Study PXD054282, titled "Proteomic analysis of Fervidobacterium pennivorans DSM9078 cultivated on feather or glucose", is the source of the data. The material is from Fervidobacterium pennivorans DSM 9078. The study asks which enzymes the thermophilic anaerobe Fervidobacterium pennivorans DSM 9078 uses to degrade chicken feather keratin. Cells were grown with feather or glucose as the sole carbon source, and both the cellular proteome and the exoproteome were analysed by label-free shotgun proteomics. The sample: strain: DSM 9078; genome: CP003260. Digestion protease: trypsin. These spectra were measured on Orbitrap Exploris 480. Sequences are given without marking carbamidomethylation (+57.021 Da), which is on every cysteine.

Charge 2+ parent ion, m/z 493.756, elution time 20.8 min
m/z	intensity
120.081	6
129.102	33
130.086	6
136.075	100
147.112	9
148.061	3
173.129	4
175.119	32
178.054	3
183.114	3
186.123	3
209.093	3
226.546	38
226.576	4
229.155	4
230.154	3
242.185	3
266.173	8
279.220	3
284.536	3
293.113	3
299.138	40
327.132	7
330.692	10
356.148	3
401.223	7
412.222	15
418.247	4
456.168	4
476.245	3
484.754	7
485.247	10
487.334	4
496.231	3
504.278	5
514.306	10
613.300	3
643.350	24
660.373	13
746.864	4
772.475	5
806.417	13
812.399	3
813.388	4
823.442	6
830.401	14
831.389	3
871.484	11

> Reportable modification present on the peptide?
No, nothing to report.

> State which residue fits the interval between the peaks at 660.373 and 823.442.
Gap of 163.069 observed, consistent with residue mass 163.063 for tyrosine (Y).

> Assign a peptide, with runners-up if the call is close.
1. YYELSRR - very strong

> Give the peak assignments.
136.08 → Y immonium
175.12 → y1
266.17 → y4++
293.11 → internal YE
299.14 → a2
327.13 → b2
330.69 → y5++
401.22 → y3-NH3
412.22 → y6++
418.25 → y3
456.17 → b3
484.75 → precursor-H2O++
485.25 → precursor-NH3++
514.31 → y4-NH3
643.35 → y5-NH3
660.37 → y5
806.42 → y6-NH3
812.40 → b6
823.44 → y6